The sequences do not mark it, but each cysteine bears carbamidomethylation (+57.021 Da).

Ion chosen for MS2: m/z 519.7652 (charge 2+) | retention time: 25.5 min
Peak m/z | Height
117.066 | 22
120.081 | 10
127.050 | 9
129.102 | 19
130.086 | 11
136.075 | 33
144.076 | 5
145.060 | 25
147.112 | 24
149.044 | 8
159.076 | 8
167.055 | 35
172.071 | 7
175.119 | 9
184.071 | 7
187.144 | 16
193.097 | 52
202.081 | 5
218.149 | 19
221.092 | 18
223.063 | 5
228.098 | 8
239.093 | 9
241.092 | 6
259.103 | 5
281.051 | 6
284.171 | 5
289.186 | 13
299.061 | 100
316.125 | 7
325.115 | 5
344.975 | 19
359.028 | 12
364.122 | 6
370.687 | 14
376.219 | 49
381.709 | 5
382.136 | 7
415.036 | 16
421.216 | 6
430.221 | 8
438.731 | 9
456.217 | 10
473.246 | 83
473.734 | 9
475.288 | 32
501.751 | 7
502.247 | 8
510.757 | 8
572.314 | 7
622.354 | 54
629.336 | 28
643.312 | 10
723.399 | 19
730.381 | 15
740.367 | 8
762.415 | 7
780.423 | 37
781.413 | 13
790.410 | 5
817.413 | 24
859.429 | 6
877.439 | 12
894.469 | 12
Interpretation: GSNGTFVSAAK [high, 99%]
PTMs: none
Elemental formula: C44H71N13O16
Calculated mass: 1037.5142 Da
Mass error: +1.6 ppm
Species: Marchantia polymorpha
Observed mass: 1037.516 Da
Fragment ions: 117.07 is a2, 120.08 is immonium F, 127.05 is b2-H2O, 129.10 is y1-H2O, 130.09 is y1-NH3, 145.06 is b2, 147.11 is y1, 218.15 is y2, 241.09 is b3-H2O, 259.10 is b3, 289.19 is y3, 316.13 is b4, 376.22 is y4, 381.71 is y8-H2O 2+, 438.73 is y9-H2O 2+, 475.29 is y5, 510.76 is parent-H2O 2+, 622.35 is y6, 723.40 is y7, 762.42 is y8-H2O, 780.42 is y8, 877.44 is y9-NH3, 894.47 is y9

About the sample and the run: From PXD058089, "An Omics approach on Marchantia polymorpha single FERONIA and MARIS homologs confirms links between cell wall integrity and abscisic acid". Sampled organism(s): Marchantia polymorpha. Experimental condition: run type: fraction series; material: thallus with rhizoids; pooled conditions: Tak-1, Tak-2, Mpfer-1, Mpmri-1; extract: strong cation exchange fractionation; fraction: SCX fraction 5. Proteins were digested with trypsin. Fragmentation by HCD; spectra measured on Q Exactive Plus.